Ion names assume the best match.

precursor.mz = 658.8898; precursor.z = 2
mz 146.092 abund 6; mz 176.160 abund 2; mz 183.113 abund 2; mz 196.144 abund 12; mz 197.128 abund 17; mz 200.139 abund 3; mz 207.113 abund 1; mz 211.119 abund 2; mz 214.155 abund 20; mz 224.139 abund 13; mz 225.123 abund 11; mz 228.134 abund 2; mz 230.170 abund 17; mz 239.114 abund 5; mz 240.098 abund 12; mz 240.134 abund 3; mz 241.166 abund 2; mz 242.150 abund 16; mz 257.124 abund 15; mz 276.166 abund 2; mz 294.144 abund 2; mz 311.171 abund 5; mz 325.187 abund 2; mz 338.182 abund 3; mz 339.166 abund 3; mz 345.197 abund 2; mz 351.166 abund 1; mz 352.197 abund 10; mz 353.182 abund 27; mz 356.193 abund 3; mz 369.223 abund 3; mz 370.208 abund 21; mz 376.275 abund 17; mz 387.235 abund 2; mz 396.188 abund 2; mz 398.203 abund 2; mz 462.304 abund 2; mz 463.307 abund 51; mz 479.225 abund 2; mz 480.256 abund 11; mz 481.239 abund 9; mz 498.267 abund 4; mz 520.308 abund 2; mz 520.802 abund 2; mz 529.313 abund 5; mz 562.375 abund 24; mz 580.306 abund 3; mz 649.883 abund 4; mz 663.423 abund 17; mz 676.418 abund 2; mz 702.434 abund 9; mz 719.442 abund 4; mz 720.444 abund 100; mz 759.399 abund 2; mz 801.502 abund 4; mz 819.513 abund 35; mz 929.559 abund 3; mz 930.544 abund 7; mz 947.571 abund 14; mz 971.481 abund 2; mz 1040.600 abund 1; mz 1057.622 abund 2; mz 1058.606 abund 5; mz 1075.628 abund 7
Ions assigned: y_1 (376.275); y_2 (463.307); y_3 (562.375); y_4 (663.423); y_5 (720.444); y_6 (819.513); y_7 (947.571); y_8 (1075.628); b_2 (242.150); b_3 (370.208); b_4 (498.267); y_5-H2O (702.434); y_6-H2O (801.502); y_7-H2O (929.559); y_7-NH3 (930.544); y_8-H2O (1057.622); y_8-NH3 (1058.606); y_8-H2O²⁺ (529.313); b_2-H2O (224.139); b_2-NH3 (225.123); b_3-H2O (352.197); b_3-NH3 (353.182); b_4-H2O (480.256); b_4-NH3 (481.239); b_5-NH3 (580.306); a_2 (214.155); precursor-H2O²⁺ (649.883); int. QV-CO (200.139); int. QV (228.134); int. QQ (257.124); int. QQV (356.193); tag ion (230.170)
Peptide matches:
* QLQQVGTVSK[TMT6plex]	firm, 99%
PTMs: a TMT 6/10/11-plex tag on K10
Mass error: -0.9 ppm
Share of listed intensity explained: 81%
Cleavages seen: 8 of 9
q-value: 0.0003
Taxon: Mus musculus
Measured neutral mass: 1315.765 Da
Order not shown by the fragments: Q1-L2

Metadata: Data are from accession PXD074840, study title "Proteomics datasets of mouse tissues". Taxonomy: Mus musculus. Experimental condition: strain: C57BL/6N; sex: male and female mixed in TMT set. The protease used was trypsin. Acquisition: HCD on Orbitrap Exploris 240.